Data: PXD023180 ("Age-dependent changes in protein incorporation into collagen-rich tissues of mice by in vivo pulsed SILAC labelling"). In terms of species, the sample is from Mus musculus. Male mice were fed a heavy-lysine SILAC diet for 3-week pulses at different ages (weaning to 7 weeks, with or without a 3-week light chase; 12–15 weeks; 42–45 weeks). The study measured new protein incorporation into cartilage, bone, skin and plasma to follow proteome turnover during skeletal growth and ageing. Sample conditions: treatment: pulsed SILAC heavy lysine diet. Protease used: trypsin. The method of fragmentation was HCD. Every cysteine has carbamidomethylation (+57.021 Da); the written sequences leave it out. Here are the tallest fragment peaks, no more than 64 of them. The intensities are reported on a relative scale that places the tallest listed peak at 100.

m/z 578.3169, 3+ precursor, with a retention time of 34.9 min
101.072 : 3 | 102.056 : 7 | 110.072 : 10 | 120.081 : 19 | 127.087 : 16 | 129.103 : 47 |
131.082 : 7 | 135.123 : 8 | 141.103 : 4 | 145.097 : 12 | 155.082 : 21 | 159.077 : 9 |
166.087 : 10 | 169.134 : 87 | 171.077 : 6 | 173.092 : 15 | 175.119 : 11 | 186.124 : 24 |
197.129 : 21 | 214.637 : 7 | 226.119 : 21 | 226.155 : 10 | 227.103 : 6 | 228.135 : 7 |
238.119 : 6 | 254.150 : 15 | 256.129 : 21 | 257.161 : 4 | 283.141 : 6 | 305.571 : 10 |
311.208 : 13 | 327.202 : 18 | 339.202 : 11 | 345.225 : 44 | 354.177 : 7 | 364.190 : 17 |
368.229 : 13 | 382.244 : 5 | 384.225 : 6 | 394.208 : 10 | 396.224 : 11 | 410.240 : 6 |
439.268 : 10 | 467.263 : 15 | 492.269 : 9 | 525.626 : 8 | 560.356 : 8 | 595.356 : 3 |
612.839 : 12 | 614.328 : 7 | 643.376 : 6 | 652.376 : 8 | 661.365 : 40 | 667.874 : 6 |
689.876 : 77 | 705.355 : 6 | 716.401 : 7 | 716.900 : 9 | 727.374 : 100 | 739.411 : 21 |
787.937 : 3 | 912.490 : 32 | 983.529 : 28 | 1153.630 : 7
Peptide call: TGPVGPAGLAGKP(ox)GPDGLR [90%]
Error: +1.2 ppm | Intensity explained: 72% | Backbone bonds with an ion: 12 of 18 | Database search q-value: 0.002 | Taxon: Mus musculus | Residues the ladder does not order: T1-G2, G8-L9, G11-K12, G14-D16, G17-L18
Peak annotations:
- y1+ +R, 175.119
- y3+ +GL, 345.225
- y6+ +GPD, 614.328
- y7+ +P(ox), 727.374
- y7++, 364.190
- y9+ +GK, 912.490
- y10+ +A, 983.529
- y10++, 492.269
- y12+ +GL, 1153.630
- y13++ +A, 612.839
- y14++ +P, 661.365
- y15++ +G, 689.876
- y16++ +V, 739.411
- y17++ +P, 787.937
- y17+++, 525.626
- b2+ +TG, 159.077
- b3+ +P, 256.129
- b3-H2O+, 238.119
- b5-H2O+, 394.208
- a2+, 131.082
- a3+, 228.135
- internal GP-CO, 127.087
- internal GP, 155.082
- internal PV-CO, 169.134
- internal P(ox)G, 171.077
- internal GK, 186.124
- internal PV, 197.129
- internal GPA, 226.119
- internal GPV, 254.150
- internal AGK, 257.161
- internal GPAG, 283.141
- internal PAGL, 339.202
- internal KP(ox)GP, 396.224
- internal PAGLA, 410.240
- internal PAGLAG, 467.263